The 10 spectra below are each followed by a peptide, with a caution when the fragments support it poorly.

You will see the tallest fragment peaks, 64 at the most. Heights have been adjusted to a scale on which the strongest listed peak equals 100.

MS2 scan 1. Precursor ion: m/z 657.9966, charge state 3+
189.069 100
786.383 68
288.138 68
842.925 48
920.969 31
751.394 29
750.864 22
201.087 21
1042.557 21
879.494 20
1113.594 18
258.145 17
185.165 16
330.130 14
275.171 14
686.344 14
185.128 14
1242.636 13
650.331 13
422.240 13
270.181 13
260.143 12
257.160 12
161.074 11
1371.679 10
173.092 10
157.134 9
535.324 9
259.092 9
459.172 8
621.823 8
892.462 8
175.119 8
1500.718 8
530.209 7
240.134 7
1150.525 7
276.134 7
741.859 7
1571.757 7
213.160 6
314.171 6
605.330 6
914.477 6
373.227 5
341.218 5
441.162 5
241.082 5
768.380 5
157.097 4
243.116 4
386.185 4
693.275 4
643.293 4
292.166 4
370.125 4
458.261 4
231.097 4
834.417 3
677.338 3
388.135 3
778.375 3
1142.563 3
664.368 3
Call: MGVIAEEEAYKSELFQK, probability 99%
Precursor error: +1.0 ppm; Precursor neutral mass: 1970.968 Da
Interpreted peaks: 157.097 -> int(GV), 157.134 -> int(IA-CO), 161.074 -> a2, 173.092 -> int(AE-CO), 185.128 -> int(IA), 185.165 -> int(VI-CO), 189.069 -> b2, 201.087 -> int(AE), 213.160 -> int(VI), 231.097 -> int(EE-CO), 241.082 -> int(EE-H2O), 257.160 -> y2-H2O, 258.145 -> y2-NH3, 259.092 -> int(EE), 260.143 -> a3, 270.181 -> int(GVI), 275.171 -> y2, 276.134 -> int(FQ), 288.138 -> b3, 292.166 -> int(YK), 314.171 -> int(IAE), 330.130 -> int(AEE), 341.218 -> int(GVIA), 370.125 -> int(EEE-H2O), 388.135 -> int(EEE), 422.240 -> y3, 458.261 -> int(KSEL), 459.172 -> int(AEEE), 535.324 -> y4, 621.823 -> y10++, 664.368 -> y5, 677.338 -> y11-H2O++, 686.344 -> y11++, 741.859 -> y12-H2O++, 750.864 -> y12++, 751.394 -> y6, 786.383 -> y13++, 834.417 -> y14-NH3++, 842.925 -> y14++, 879.494 -> y7, 892.462 -> y15++, 920.969 -> y16++, 1042.557 -> y8, 1113.594 -> y9, 1242.636 -> y10, 1371.679 -> y11, 1500.718 -> y12, 1571.757 -> y13

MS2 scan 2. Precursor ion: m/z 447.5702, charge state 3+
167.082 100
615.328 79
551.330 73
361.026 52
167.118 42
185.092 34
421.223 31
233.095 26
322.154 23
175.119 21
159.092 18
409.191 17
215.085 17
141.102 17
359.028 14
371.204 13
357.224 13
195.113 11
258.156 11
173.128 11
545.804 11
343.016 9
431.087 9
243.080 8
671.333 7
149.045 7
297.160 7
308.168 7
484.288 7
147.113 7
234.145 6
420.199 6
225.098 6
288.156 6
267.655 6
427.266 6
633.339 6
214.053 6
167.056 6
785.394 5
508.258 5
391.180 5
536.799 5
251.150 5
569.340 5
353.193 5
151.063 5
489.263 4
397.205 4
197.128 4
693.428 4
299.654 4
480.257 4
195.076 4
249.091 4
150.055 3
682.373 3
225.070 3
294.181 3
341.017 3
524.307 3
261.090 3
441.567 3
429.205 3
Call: K(+57.02)QLEDWLHSK, probability 35%; alternatively something unlisted, probability 65%
Precursor neutral mass: 1339.689 Da
Interpreted peaks: 147.113 -> y1, 159.092 -> immonium W, 234.145 -> y2, 353.193 -> y3-H2O, 371.204 -> y3, 427.266 -> b3, 441.567 -> prec-H2O+++, 484.288 -> y4, 671.333 -> b5, 785.394 -> y6

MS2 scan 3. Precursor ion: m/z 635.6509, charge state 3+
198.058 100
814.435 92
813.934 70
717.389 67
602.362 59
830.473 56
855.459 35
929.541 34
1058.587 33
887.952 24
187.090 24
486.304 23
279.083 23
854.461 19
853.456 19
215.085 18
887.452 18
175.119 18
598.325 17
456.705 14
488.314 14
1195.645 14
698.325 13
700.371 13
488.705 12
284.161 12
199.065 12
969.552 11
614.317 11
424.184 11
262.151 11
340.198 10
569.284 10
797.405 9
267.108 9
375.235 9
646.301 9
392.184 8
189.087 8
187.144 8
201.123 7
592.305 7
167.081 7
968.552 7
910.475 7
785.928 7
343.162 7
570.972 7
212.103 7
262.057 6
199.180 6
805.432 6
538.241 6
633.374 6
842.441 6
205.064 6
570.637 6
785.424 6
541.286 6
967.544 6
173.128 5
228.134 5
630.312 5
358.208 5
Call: MM(+15.99)GGLGFHEVLN(+0.98)NLISR, probability 90%
Precursor error: +1.3 ppm; Precursor neutral mass: 1903.931 Da
Interpreted peaks: 173.128 -> int(IS-CO), 175.119 -> y1, 201.123 -> int(IS), 205.064 -> int(M(+15.99)G), 215.085 -> b2-CH4SO, 228.134 -> int(NL), 262.151 -> y2, 267.108 -> int(HE), 279.083 -> b2, 343.162 -> int(LN(+0.98)N), 358.208 -> y3-NH3, 375.235 -> y3, 424.184 -> b8++, 488.314 -> y4, 488.705 -> b9++, 538.241 -> b10++, 598.325 -> y10++, 602.362 -> y5, 614.317 -> prec-CH4SO+++, 646.301 -> b7-CH4SO, 700.371 -> y12++, 717.389 -> y6, 785.424 -> y14++, 785.928 -> y14++ iso1, 813.934 -> y15++, 814.435 -> y15++ iso1, 830.473 -> y7, 887.452 -> y16++, 887.952 -> y16++ iso1, 929.541 -> y8, 1058.587 -> y9, 1195.645 -> y10

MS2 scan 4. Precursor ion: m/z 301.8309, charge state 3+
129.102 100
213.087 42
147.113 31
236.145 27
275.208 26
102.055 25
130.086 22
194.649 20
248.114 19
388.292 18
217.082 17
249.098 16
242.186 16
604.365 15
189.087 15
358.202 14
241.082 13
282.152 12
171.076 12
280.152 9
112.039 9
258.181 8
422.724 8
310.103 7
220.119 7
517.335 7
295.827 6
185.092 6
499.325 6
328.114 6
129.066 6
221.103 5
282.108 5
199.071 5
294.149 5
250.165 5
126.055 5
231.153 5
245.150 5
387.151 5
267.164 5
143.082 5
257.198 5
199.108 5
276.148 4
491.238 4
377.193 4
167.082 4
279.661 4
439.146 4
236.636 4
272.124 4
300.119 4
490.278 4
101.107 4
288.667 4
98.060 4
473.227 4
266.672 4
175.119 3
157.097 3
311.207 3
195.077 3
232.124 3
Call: STE(-18.01)SELKK, probability 85%; alternatively something unlisted, probability 15%
Precursor error: -0.0 ppm; Precursor neutral mass: 902.471 Da
Interpreted peaks: 101.107 -> immonium K, 102.055 -> immonium E, 129.102 -> y1-H2O, 130.086 -> y1-NH3, 147.113 -> y1, 171.076 -> b2-H2O, 189.087 -> b2, 194.649 -> y3++, 250.165 -> y4-H2O++, 257.198 -> y2-H2O, 258.181 -> y2-NH3, 272.124 -> a3, 275.208 -> y2, 282.108 -> b3-H2O, 295.827 -> prec-H2O+++, 300.119 -> b3, 310.103 -> int(E(-18.01)SE-H2O), 328.114 -> int(E(-18.01)SE), 358.202 -> y6++, 387.151 -> b4, 388.292 -> y3, 499.325 -> y4-H2O, 517.335 -> y4, 604.365 -> y5

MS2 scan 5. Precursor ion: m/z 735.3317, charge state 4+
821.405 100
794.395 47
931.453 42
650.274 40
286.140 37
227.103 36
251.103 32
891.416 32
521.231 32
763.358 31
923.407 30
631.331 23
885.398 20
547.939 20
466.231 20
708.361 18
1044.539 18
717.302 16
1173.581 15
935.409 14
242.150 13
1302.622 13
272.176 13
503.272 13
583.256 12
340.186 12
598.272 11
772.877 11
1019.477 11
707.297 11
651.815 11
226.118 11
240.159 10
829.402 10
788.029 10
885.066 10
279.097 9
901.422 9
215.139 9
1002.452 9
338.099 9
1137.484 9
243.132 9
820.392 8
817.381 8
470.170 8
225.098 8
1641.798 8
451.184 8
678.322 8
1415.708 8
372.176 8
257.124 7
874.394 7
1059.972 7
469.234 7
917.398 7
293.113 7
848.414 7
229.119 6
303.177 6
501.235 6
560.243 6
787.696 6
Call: GLDYENKDW(+15.99)C(+57.02)PELEELHYQAAWR, probability 90%
Precursor error: -1.7 ppm; Precursor neutral mass: 2937.298 Da
Interpreted peaks: 215.139 -> int(EL-CO), 227.103 -> int(PE), 229.119 -> int(LD), 243.132 -> int(EL), 251.103 -> int(DY-CO), 279.097 -> int(DY), 286.140 -> b3, 293.113 -> int(YE), 340.186 -> int(PEL), 372.176 -> int(ELE), 466.231 -> y7++, 503.272 -> y4, 547.939 -> y13+++, 560.243 -> int(NKDW(+15.99)), 598.272 -> int(PELEE), 631.331 -> y5, 651.815 -> y10++, 708.361 -> y11++, 772.877 -> y12++, 787.696 -> y18+++, 788.029 -> y18+++ iso1, 794.395 -> y6, 820.392 -> b7, 821.405 -> y13++, 885.066 -> y20+++, 885.398 -> y20+++ iso1, 901.422 -> y14++, 917.398 -> b8-H2O, 923.407 -> y21+++, 931.453 -> y7, 935.409 -> b8, 1002.452 -> y15++, 1044.539 -> y8, 1059.972 -> y16++, 1137.484 -> b9, 1173.581 -> y9, 1302.622 -> y10, 1415.708 -> y11, 1641.798 -> y13

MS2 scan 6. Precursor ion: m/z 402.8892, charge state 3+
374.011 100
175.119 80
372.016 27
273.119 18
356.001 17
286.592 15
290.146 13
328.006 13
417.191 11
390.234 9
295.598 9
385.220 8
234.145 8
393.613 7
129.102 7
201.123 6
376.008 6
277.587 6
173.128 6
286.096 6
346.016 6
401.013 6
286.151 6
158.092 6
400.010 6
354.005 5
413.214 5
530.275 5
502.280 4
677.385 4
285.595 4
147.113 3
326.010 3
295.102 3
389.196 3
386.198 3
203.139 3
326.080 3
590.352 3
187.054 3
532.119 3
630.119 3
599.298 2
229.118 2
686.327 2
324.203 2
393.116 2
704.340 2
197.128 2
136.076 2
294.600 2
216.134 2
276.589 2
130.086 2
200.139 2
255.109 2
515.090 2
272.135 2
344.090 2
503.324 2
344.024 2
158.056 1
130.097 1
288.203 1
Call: no peptide assigned
Precursor neutral mass: 1205.646 Da

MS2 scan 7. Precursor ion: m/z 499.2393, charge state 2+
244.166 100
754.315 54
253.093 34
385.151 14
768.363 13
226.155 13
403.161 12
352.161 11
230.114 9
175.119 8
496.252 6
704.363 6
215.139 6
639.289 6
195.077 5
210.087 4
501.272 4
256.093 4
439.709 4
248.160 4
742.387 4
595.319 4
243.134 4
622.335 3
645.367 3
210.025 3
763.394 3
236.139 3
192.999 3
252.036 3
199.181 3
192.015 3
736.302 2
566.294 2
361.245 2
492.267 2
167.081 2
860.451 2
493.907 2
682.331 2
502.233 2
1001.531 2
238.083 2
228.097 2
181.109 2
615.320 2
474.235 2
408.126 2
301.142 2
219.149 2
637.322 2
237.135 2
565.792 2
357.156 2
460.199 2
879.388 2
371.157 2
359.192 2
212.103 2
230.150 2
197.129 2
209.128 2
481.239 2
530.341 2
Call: GN(-17.03)TFVHDPK, probability 60%; alternatively something unlisted, probability 40%
Precursor neutral mass: 996.464 Da
Interpreted peaks: 226.155 -> y2-H2O, 228.097 -> a3, 237.135 -> int(VH), 238.083 -> b3-H2O, 244.166 -> y2, 253.093 -> int(HD), 256.093 -> b3, 352.161 -> int(VHD), 359.192 -> y3, 385.151 -> b4-H2O, 403.161 -> b4, 474.235 -> a5, 496.252 -> y4, 502.233 -> b5, 595.319 -> y5, 639.289 -> b6, 736.302 -> b7-H2O, 742.387 -> y6, 754.315 -> b7

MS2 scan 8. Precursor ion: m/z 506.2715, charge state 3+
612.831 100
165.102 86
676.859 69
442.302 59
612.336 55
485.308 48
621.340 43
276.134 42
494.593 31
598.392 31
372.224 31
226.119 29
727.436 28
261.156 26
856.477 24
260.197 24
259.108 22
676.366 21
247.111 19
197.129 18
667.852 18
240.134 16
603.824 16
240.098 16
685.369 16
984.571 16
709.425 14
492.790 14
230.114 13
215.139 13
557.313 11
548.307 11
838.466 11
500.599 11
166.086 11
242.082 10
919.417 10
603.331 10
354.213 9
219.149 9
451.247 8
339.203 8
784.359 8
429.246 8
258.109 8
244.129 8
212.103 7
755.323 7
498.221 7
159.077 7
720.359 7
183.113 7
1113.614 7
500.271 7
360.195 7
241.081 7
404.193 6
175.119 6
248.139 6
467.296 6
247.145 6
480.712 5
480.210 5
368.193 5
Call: FQQEKEELIN(-17.03)KK, probability 70%; alternatively something unlisted, probability 30%
Precursor neutral mass: 1515.793 Da
Interpreted peaks: 226.119 -> int(N(-17.03)K), 230.114 -> int(QE-CO), 240.098 -> int(QE-H2O), 248.139 -> a2, 258.109 -> int(QE), 259.108 -> b2-NH3, 276.134 -> b2, 339.203 -> int(IN(-17.03)K), 354.213 -> y3-H2O, 372.224 -> y3, 404.193 -> b3, 467.296 -> y4-H2O, 485.308 -> y4, 492.790 -> y8++, 500.271 -> prec-H2O+++, 500.599 -> prec-NH3+++, 548.307 -> y9-H2O++, 557.313 -> y9++, 598.392 -> y5, 612.336 -> y10-H2O++, 612.831 -> y10-NH3++, 621.340 -> y10++, 676.366 -> y11-H2O++, 685.369 -> y11++, 709.425 -> y6-H2O, 727.436 -> y6, 838.466 -> y7-H2O, 856.477 -> y7, 919.417 -> b7, 984.571 -> y8, 1113.614 -> y9

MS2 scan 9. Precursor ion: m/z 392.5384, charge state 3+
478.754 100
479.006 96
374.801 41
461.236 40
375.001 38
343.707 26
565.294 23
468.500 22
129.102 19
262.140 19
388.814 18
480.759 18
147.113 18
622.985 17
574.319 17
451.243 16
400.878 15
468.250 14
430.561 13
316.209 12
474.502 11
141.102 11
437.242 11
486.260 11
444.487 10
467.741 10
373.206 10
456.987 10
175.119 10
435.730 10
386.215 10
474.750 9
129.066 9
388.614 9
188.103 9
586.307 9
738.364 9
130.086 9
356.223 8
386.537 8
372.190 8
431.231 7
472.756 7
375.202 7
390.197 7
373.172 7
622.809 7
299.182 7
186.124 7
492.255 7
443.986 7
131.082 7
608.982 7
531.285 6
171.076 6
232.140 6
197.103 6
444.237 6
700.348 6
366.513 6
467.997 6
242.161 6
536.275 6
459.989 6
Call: NTSNK(+57.02)IAQDK, probability 75%; alternatively something unlisted, probability 25%
Precursor neutral mass: 1174.593 Da
Interpreted peaks: 129.102 -> y1-H2O, 130.086 -> y1-NH3, 147.113 -> y1, 188.103 -> a2, 262.140 -> y2, 372.190 -> y3-H2O, 373.172 -> y3-NH3, 386.537 -> prec-H2O+++, 390.197 -> y3, 437.242 -> y7++, 461.236 -> y4, 480.759 -> y8++, 531.285 -> y9++, 574.319 -> y5

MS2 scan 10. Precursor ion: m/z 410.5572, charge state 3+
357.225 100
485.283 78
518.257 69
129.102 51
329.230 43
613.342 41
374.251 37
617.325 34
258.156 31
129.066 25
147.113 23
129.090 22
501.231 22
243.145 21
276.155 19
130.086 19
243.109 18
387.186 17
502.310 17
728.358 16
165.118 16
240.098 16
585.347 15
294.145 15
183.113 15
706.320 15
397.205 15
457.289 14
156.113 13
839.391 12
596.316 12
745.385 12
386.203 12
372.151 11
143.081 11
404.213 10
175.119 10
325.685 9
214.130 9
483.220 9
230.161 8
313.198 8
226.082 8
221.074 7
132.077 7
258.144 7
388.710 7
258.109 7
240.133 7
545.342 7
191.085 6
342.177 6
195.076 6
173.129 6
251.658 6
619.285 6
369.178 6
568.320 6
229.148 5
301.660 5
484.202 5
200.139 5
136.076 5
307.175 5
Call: RTVQQVNQEK, probability 99%
Precursor error: -2.1 ppm; Precursor neutral mass: 1228.650 Da
Interpreted peaks: 129.102 -> y1-H2O, 130.086 -> y1-NH3, 147.113 -> y1, 230.161 -> a2, 240.098 -> int(QE-H2O), 243.109 -> int(NQ), 243.145 -> b4++, 258.109 -> int(QE), 258.144 -> y2-H2O, 258.156 -> b2, 276.155 -> y2, 307.175 -> b5++, 329.230 -> a3, 342.177 -> int(QVN), 357.225 -> b3, 372.151 -> int(NQE), 386.203 -> y3-H2O, 387.186 -> y3-NH3, 404.213 -> y3, 457.289 -> a4, 485.283 -> b4, 501.231 -> y4-NH3, 518.257 -> y4, 585.347 -> a5, 596.316 -> b5-NH3, 613.342 -> b5, 617.325 -> y5, 728.358 -> y6-NH3, 745.385 -> y6

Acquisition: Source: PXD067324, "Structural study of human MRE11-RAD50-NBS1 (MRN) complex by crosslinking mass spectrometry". Origin (species): Homo sapiens. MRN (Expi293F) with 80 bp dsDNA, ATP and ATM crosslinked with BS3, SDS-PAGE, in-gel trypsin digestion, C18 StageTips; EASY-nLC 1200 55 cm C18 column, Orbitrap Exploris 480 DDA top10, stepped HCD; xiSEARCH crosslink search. Digest: trypsin. Data were collected on Orbitrap Exploris 480. Fragment peaks have been charge-reduced to 1+ wherever their charge could be determined.